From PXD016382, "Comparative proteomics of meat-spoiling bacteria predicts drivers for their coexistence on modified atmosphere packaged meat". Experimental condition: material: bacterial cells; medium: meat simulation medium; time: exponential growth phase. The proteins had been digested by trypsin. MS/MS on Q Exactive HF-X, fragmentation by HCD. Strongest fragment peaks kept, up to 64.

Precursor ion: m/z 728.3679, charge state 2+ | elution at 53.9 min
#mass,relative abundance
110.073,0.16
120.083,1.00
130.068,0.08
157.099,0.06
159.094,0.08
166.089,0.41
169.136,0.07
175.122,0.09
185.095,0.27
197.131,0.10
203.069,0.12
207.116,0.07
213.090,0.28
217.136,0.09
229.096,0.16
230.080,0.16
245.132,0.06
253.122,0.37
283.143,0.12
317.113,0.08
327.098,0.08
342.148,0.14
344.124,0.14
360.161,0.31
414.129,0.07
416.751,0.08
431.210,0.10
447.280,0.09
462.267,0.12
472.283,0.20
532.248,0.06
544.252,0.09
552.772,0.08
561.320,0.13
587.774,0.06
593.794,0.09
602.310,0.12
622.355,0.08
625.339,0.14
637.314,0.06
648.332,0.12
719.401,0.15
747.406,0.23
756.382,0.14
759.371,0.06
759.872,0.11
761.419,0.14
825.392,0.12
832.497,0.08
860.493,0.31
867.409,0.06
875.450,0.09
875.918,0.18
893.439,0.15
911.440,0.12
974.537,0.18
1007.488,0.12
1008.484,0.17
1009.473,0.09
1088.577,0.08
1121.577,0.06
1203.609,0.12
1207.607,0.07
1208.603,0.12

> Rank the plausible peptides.
- VPLHNWLNNDSF, 99%

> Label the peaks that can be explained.
166.09 y1 +F | 253.12 y2 +S | 197.13 b2 +VP | 447.28 b4 +LH | 561.32 b5 +N | 747.41 b6 +W | 860.49 b7 +L | 974.54 b8 +N | 1088.58 b9 +N | 1203.61 b10 +D | 602.31 b10^2+ | 593.79 b10-17^2+ | 637.31 b11-17^2+ | 169.14 a2 | 832.50 a7 | 317.11 int. NDS | 344.12 int. NND | 648.33 int. PLHNW | 761.42 int. PLHNWL | 110.07 imm. H | 120.08 imm. F | 159.09 imm. W

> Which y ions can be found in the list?
y1 and y2.